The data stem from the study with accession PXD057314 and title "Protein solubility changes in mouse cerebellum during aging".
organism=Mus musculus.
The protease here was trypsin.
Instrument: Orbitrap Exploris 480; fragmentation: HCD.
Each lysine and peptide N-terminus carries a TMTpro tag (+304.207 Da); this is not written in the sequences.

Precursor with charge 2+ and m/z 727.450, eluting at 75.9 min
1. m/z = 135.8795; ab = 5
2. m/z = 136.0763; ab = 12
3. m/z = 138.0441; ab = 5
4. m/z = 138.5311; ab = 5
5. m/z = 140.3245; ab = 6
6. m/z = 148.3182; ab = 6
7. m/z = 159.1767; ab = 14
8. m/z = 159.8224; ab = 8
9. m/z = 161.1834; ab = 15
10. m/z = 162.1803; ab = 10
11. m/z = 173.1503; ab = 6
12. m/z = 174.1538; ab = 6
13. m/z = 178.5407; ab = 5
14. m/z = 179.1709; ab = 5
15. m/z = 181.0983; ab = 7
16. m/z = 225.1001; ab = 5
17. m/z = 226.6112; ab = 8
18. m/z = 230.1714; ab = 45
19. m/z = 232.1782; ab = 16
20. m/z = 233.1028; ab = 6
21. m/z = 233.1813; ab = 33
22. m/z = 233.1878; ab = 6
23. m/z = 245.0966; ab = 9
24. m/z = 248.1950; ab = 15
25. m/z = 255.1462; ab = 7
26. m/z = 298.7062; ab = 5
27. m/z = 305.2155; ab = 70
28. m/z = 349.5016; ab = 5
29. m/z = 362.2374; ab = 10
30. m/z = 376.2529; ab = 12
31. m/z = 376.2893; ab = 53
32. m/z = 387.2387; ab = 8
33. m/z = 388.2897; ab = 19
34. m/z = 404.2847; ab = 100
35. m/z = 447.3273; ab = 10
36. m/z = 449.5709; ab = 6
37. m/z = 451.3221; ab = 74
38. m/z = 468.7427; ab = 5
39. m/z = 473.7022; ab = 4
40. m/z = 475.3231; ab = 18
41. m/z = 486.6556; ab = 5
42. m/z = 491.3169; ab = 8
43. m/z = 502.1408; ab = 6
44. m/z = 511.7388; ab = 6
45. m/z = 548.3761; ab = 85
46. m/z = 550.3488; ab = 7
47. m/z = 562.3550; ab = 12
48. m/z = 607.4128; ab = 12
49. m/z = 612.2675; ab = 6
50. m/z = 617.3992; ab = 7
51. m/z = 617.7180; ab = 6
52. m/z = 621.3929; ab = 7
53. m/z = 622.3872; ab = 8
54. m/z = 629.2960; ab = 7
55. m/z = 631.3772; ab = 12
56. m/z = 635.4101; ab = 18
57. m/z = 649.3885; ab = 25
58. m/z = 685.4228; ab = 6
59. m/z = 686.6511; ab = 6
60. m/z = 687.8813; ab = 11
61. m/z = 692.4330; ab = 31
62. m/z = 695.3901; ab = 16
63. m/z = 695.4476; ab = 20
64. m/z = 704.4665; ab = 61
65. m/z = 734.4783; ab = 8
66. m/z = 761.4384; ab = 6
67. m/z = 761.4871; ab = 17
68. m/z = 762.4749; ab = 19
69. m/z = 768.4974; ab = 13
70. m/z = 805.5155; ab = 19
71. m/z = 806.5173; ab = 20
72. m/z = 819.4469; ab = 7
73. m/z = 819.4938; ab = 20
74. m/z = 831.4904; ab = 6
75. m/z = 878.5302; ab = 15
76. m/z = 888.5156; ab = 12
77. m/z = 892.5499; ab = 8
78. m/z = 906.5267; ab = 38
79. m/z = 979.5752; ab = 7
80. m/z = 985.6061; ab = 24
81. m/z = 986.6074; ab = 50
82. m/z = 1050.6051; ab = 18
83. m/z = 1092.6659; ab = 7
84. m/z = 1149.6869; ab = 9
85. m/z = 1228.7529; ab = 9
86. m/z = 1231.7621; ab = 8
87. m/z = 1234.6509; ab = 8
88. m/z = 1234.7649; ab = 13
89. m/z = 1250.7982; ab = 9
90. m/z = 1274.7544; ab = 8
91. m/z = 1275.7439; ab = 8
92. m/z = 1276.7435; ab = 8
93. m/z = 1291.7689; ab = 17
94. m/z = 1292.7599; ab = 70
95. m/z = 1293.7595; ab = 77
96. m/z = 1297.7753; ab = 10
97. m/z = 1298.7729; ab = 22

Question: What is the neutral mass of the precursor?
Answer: With 1.00728 as the proton mass, (m/z − 1.00728) × 2 = 1452.885 Da.

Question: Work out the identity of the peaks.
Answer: 548.3761: y(2) | 451.3221: y(1) | 305.2155: whole tag | 906.5267: b(7) | 692.4330: y(4) | 649.3885: b(4) | 806.5173: y(5) iso1 | 819.4938: b(6) | 805.5155: y(5) | 762.4749: b(5) | 475.3231: b(2) | 635.4101: y(3) | 878.5302: a(7) | 888.5156: b(7)-H2O | 631.3772: b(4)-H2O | 562.3550: b(3) | 447.3273: a(2) | 362.2374: b(1) | 734.4783: a(5) | 892.5499: y(6) | 1092.6659: y(8) | 617.3992: y(3)-H2O | 621.3929: a(4) | 979.5752: y(7)

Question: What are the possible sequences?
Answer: GLSSLGSPK
Estimated confidence: confident

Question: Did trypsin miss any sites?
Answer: The peptide contains none.

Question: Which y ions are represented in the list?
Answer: y1, y2, y3, y4, y5, y6, y7 and y8.

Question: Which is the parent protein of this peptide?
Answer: Surfeit locus protein 6 (Surf6, P70279), residues 91 to 99.